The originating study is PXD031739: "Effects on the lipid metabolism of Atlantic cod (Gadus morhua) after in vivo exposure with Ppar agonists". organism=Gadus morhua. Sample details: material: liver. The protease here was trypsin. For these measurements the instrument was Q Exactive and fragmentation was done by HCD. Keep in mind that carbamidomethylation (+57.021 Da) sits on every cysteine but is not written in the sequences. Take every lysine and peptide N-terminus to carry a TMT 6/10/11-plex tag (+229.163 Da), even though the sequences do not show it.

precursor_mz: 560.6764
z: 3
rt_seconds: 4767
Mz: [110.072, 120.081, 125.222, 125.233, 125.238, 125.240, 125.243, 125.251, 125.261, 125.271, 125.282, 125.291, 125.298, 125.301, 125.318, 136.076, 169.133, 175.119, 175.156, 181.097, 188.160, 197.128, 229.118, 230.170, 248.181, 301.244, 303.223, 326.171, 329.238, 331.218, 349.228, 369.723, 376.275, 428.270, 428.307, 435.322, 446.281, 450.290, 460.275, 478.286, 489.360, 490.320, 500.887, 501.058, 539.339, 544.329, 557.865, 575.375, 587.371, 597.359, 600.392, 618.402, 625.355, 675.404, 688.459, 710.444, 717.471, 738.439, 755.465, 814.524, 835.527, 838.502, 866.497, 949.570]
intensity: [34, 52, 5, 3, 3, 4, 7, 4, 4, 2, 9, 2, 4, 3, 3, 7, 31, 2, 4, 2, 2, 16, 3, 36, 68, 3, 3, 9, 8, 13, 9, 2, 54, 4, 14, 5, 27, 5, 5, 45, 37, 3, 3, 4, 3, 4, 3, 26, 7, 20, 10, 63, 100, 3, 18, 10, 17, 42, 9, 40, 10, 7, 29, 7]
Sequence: TFFLQPVELK
Confidence in the match: confident, 99%
Mods: only the fixed ones; Molecular formula: C76[13C]8H132N14[15N]2O19; Share of listed intensity explained: 65%; Bond coverage: 9 of 9; Taxon: Gadus morhua; Observed mass: 1679.007 Da; Order not fixed by the main ion series: none
Interpreted peaks:
b3	625.355
y3	618.402
y1	376.275
imm F	120.081
b2	478.286
b4	738.439
y5	814.524
y2	489.360
cleaved tag	230.170
internal-PV-CO	169.133
b5	866.497
a3	597.359
y4	717.471
internal-PV	197.128
b1	331.218
a4	710.444
y3-H2O	600.392
internal-PVE	326.171
a5	838.502
a2	450.290
b2-H2O	460.275
internal-VE	229.118
a1	303.223
y9++	675.404